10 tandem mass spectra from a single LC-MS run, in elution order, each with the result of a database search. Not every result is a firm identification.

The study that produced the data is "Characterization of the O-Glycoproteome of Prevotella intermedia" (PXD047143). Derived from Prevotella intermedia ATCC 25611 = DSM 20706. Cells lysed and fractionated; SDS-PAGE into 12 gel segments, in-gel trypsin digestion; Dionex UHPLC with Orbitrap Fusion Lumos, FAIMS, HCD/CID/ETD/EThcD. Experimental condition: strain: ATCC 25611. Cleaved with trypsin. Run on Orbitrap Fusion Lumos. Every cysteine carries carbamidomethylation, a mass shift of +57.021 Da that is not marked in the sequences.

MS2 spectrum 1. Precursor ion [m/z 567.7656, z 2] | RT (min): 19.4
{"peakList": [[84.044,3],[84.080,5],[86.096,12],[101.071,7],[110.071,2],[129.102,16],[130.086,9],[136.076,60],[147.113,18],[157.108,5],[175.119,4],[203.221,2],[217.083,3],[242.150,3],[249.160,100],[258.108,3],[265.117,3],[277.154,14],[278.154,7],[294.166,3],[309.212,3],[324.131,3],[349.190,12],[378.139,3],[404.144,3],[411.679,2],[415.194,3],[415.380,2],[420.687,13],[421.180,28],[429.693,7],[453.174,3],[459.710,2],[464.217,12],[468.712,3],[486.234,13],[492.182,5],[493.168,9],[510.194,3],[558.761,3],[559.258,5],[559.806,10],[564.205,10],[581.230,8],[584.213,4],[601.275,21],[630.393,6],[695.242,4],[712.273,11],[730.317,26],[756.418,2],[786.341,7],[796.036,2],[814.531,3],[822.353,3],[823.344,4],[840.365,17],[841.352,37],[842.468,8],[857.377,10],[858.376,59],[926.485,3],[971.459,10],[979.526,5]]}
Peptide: YIQEHDAMK 0.99
PTMs: none; Molecular formula: C49H75N13O16S; Calculated mass: 1133.5175 Da; Organism: Prevotella intermedia; Order not shown by the fragments: none
Interpreted peaks:
84.044 immonium E-H2O
84.080 immonium K-NH3
86.096 immonium L/I
101.071 immonium Q
110.071 immonium H
129.102 y1-H2O
130.086 y1-NH3
136.076 immonium Y
147.113 y1
242.150 internal IQ
249.160 a2
258.108 internal QE
277.154 b2
278.154 y2
324.131 internal HDA
349.190 y3
421.180 y7-NH3(2+)
429.693 y7(2+)
453.174 internal EHDA
464.217 y4
486.234 y8(2+)
510.194 internal QEHD
558.761 p-H2O(2+)
559.258 p-NH3(2+)
601.275 y5
730.317 y6
786.341 b6
841.352 y7-NH3
857.377 b7
858.376 y7
971.459 y8

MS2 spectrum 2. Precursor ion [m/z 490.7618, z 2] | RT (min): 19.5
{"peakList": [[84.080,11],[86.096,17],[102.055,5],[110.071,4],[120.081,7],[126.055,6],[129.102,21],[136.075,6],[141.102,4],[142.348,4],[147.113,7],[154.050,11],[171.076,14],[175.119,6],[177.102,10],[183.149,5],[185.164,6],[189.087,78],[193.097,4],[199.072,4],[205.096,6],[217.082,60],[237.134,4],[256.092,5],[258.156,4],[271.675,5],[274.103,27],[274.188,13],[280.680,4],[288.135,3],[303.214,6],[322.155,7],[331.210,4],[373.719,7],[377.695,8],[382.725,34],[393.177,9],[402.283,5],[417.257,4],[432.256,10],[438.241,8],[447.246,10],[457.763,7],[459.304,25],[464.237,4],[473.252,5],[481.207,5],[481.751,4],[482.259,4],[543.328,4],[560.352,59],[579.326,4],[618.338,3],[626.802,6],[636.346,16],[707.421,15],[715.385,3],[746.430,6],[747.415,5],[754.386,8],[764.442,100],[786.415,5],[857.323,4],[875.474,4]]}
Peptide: no reliable match

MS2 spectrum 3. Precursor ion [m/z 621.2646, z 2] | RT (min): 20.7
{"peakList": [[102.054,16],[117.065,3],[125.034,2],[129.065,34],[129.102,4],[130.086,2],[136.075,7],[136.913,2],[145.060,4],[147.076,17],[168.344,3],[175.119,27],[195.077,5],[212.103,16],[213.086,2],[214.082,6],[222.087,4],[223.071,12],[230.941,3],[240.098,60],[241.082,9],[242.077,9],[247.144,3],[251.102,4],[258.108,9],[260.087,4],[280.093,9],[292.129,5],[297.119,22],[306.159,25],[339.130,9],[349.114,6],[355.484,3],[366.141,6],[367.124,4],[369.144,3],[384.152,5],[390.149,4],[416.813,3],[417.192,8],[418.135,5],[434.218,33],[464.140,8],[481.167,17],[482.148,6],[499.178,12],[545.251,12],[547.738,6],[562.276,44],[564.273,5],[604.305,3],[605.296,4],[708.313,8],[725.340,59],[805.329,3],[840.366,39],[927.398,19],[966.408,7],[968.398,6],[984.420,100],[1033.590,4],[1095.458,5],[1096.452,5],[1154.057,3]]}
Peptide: EQGSDYQQMR 0.99
PTMs: none; Molecular formula: C49H76N16O20S; Calculated mass: 1240.5142 Da; Order not shown by the fragments: E1-Q2
Interpreted peaks:
102.054 a1
117.065 internal GS-CO
136.075 immonium Y
145.060 internal GS
175.119 y1
240.098 b2-H2O
241.082 b2-NH3
242.077 internal GSD-H2O
258.108 b2
260.087 internal GSD
292.129 internal YQ
297.119 b3-H2O
306.159 y2
384.152 b4-H2O
417.192 y3-NH3
434.218 y3
499.178 b5-H2O
545.251 y4-NH3
547.738 y9-H2O(2+)
562.276 y4
708.313 y5-NH3
725.340 y5
840.366 y6
927.398 y7
966.408 y8-H2O
984.420 y8
1095.458 y9-NH3
1096.452 y9-NH3 iso1

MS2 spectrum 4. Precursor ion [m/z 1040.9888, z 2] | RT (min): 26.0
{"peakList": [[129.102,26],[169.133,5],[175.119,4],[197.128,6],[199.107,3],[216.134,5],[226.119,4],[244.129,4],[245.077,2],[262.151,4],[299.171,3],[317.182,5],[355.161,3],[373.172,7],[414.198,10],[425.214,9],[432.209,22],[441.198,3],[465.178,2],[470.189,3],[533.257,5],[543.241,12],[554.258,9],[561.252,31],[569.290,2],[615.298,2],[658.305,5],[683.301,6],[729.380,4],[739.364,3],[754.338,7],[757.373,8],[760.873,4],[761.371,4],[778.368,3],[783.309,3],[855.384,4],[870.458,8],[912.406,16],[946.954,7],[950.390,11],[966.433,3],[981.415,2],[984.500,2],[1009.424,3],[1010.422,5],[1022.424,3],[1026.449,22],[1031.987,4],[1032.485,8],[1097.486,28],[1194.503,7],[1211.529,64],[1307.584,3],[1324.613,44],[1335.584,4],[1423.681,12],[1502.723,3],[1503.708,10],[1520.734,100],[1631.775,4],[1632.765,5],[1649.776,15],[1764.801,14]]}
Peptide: TSKDEPVINANGTAEEYSR 0.99
PTMs: none; Molecular formula: C86H137N25O35; Calculated mass: 2079.9709 Da; Order not shown by the fragments: T1-S2
Interpreted peaks:
169.133 internal PV-CO
175.119 y1
197.128 internal PV
216.134 internal SK
244.129 internal KD
245.077 internal DE
262.151 y2
299.171 b3-H2O
317.182 b3
355.161 internal KDE-H2O
373.172 internal KDE
414.198 b4-H2O
425.214 y3
432.209 b4
441.198 internal DEPV
533.257 a5
543.241 b5-H2O
554.258 y4
561.252 b5
658.305 b6
683.301 y5
729.380 a7
739.364 b7-H2O
754.338 y6
757.373 b7
760.873 y14(2+)
761.371 y14(2+) iso1
855.384 y7
870.458 b8
912.406 y8
946.954 y17(2+)
984.500 b9
1009.424 y9-NH3
1026.449 y9
1031.987 p-H2O(2+)
1032.485 p-NH3(2+)
1097.486 y10
1194.503 y11-NH3
1211.529 y11
1307.584 y12-NH3
1324.613 y12
1423.681 y13
1502.723 y14-H2O
1503.708 y14-NH3
1520.734 y14
1631.775 y15-H2O
1632.765 y15-H2O iso1
1649.776 y15
1764.801 y16

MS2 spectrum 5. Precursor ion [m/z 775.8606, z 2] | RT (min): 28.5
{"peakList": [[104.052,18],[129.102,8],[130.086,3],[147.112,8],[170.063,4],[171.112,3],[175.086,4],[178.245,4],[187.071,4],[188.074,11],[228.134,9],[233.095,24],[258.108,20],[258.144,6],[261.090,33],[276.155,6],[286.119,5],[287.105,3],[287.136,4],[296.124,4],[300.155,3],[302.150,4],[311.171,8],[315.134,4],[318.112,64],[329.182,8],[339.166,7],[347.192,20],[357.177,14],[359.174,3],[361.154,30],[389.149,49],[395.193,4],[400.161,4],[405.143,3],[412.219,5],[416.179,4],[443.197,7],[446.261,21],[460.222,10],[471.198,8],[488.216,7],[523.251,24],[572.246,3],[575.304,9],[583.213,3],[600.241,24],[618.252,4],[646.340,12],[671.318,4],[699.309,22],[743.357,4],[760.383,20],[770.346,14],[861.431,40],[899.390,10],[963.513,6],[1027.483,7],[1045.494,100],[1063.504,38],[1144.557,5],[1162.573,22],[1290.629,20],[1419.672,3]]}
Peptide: MEGAVW[Oxidation]TNAEVAEK 0.99
PTMs: oxidation on W6; Molecular formula: C66H103N17O24S; Calculated mass: 1549.7083 Da; Order not shown by the fragments: none
Interpreted peaks:
104.052 immonium M
129.102 y1-H2O
130.086 y1-NH3
147.112 y1
171.112 internal AV
187.071 internal EG
228.134 internal GAV
233.095 a2
258.108 internal EGA
258.144 y2-H2O
261.090 b2
276.155 y2
287.136 internal TNA
300.155 internal AEV
302.150 internal VW[Oxidation]
318.112 b3
329.182 y3-H2O
347.192 y3
357.177 internal EGAV
361.154 a4
389.149 b4
416.179 internal TNAE
446.261 y4
460.222 a5
488.216 b5
523.251 y9-H2O(2+)
575.304 y5
646.340 y6
743.357 y7-NH3
760.383 y7
861.431 y8
1045.494 y9-H2O
1063.504 y9
1144.557 y10-H2O
1162.573 y10
1290.629 y12
1419.672 y13

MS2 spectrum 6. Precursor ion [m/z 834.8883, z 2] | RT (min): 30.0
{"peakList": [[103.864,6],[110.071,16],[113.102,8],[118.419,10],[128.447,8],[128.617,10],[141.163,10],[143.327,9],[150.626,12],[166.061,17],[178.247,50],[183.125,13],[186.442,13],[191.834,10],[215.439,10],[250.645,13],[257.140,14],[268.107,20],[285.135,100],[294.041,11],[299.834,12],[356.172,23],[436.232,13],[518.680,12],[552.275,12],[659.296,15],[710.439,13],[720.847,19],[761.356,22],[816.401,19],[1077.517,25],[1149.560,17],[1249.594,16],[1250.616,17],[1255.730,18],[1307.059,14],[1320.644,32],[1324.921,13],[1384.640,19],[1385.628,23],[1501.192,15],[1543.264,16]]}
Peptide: FHATASLFAENDAM[Oxidation]K 0.60
Interpreted peaks:
110.071 immonium H
257.140 a2
285.135 b2
356.172 b3
659.296 y6-CH4SO
761.356 y14(2+)
1077.517 y10-CH4SO
1320.644 y13-CH4SO
1384.640 y13

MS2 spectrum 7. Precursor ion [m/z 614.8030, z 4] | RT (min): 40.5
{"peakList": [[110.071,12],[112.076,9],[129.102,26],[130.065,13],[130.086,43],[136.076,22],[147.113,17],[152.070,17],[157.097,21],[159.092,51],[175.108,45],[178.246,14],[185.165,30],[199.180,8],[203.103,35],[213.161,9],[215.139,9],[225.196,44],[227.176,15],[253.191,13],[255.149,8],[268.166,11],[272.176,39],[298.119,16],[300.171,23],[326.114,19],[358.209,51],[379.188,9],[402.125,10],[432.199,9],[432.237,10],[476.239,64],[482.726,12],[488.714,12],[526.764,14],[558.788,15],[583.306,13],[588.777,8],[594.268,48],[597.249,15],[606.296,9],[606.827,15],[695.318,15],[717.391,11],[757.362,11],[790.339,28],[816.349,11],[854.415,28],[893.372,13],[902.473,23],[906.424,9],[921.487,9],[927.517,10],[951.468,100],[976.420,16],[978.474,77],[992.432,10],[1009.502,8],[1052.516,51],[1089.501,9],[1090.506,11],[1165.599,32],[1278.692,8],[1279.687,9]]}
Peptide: TTDGKDM[Oxidation]QVWIITPPHFDPNK 0.99
PTMs: oxidation on M7; Molecular formula: C110H166N28O34S; Calculated mass: 2455.1842 Da; Order not shown by the fragments: D3-Q8, H16-D18, P19-N20
Interpreted peaks:
110.071 immonium H
129.102 y1-H2O
130.086 y1-NH3
147.113 y1
159.092 immonium W
175.108 a2
199.180 internal II-CO
203.103 b2
215.139 internal IT
227.176 internal II
272.176 internal WI-CO
300.171 internal WI
358.209 y3
379.188 y6(2+)
476.239 y8(2+)
526.764 y9(2+)
583.306 y10(2+)
594.268 internal PPHFD
757.362 y6
854.415 y7
893.372 b8
951.468 y8
992.432 b9
1052.516 y9
1165.599 y10
1278.692 y11
1279.687 y11 iso1

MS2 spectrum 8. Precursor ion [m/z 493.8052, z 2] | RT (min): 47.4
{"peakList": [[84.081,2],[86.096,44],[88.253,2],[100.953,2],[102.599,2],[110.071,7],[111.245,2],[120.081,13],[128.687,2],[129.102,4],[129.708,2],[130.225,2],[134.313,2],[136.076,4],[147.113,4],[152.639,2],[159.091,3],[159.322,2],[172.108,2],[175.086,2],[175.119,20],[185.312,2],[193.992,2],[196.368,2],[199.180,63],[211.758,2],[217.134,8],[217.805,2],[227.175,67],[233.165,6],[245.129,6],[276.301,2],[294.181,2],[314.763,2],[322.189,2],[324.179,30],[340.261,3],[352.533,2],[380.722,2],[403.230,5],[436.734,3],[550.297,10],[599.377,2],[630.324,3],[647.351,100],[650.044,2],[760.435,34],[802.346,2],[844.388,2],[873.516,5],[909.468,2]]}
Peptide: LLIFVEPR 0.80
Interpreted peaks:
86.096 immonium L/I
120.081 immonium F
175.119 y1
199.180 a2
227.175 b2
324.179 y5(2+)
340.261 b3
380.722 y6(2+)
630.324 y5-NH3
647.351 y5
760.435 y6
873.516 y7

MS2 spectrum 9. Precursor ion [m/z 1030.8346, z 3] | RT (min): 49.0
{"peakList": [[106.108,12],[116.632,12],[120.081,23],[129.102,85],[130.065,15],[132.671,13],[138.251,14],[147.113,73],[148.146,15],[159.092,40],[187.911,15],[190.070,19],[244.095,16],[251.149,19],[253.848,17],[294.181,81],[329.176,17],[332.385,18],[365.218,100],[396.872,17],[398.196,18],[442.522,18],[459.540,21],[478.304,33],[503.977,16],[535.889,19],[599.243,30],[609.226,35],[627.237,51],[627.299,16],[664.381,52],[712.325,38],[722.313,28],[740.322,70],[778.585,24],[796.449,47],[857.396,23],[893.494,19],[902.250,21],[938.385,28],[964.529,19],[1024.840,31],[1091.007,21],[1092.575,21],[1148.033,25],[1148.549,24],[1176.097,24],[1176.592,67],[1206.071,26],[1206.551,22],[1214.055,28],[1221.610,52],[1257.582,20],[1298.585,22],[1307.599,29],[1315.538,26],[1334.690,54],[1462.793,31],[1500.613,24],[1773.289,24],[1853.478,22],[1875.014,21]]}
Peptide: EGSTDHLSETQEADKKIEEALDWIAFK 0.90
PTMs: none; Molecular formula: C135H208N34O49; Calculated mass: 3089.4829 Da; Organism: Prevotella intermedia; Order not shown by the fragments: E1-H6, S8-D14, E19-D22
Interpreted peaks:
120.081 immonium F
129.102 y1-H2O
147.113 y1
159.092 immonium W
251.149 internal HL
294.181 y2
365.218 y3
478.304 y4
599.243 a6
609.226 b6-H2O
627.237 b6
664.381 y5
712.325 a7
722.313 b7-H2O
740.322 b7
938.385 b9-H2O
1024.840 p-H2O(3+)
1091.007 b20-H2O(2+)
1092.575 y9
1148.033 b21-NH3(2+)
1176.097 y20(2+)
1214.055 b22(2+)
1221.610 y10
1298.585 b23-NH3(2+)
1334.690 y11
1462.793 y12
1500.613 b14

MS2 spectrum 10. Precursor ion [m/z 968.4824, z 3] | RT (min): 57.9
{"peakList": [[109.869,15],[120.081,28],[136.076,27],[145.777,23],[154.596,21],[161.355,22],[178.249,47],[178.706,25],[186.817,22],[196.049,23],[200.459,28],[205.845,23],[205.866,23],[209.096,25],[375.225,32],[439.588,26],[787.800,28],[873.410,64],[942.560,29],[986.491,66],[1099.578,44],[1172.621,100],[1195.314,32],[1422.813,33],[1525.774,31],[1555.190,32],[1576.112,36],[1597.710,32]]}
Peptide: ASYSHLVDILDEM[Oxidation]QISYIATYVIDK 0.60
Interpreted peaks:
136.076 immonium Y
375.225 y3
873.410 b8
986.491 b9
1099.578 b10
1172.621 y10